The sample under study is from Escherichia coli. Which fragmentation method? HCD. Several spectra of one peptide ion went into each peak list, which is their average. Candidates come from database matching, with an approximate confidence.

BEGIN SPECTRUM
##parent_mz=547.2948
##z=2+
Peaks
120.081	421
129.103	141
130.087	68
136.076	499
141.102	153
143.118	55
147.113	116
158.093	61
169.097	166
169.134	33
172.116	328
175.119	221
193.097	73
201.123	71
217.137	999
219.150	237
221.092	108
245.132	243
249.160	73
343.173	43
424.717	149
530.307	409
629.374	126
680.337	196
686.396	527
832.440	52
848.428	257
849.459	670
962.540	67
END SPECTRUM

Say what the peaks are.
{"y1 +R": 175.119, "y5": 530.307, "y6 +V": 629.374, "y7 +G": 686.396, "y8 +Y": 849.459, "y9 +L": 962.540, "b2 +ML": 245.132, "b8": 848.428, "y1-NH3": 158.093, "y3-NH3": 343.173, "y8-NH3": 832.440, "a2": 217.137, "YG-CO internal": 193.097, "YG internal": 221.092, "immonium Y": 136.076}

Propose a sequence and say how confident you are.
{"MLYGVGLNAR": "very strong, 99%"}

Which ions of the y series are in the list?
y1, y5, y6, y7, y8 and y9.

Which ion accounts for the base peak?
m/z 217.137 = a2; the first 2 residues (ML), charge 1+, minus CO.